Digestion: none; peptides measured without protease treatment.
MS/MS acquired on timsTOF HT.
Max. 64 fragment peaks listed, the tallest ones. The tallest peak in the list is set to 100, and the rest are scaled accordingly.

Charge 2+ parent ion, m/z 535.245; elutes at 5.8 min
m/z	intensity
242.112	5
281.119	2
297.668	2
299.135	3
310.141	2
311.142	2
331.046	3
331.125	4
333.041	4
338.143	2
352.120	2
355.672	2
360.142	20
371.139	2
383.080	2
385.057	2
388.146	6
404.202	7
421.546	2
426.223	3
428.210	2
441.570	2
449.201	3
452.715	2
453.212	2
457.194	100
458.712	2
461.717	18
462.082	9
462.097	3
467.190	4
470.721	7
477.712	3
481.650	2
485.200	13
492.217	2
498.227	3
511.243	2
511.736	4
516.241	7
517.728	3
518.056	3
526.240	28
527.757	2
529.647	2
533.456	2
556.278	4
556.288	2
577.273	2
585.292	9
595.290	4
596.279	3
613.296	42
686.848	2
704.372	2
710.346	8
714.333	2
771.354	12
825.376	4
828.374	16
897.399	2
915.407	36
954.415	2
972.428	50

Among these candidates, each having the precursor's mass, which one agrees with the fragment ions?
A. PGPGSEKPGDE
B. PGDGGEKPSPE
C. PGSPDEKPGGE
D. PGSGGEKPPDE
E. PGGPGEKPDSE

Choose D, PGSGGEKPPDE. Totals of matched b and y ions: 4 for A, 4 for B, 5 for C, 16 for D and 3 for E.

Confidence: very strong
Peak labels: y3 at 360.142, y4 at 457.194, y5 at 585.292, y6 at 714.333, y7 at 771.354, y8 at 828.374, y9 at 915.407, y10 at 972.428, b3 at 242.112, b4 at 299.135, b6 at 485.200, b7 at 613.296, b8 at 710.346, b8++ at 355.672, b9++ at 404.202, b10++ at 461.717, y9-H2O at 897.399, y9-H2O++ at 449.201, y10-H2O at 954.415, y10-H2O++ at 477.712, b5-H2O at 338.143, b6-H2O at 467.190, b7-H2O at 595.290, b10-H2O++ at 452.715, p-H2O++ at 526.240, int PPD at 310.141, int SGGE at 331.125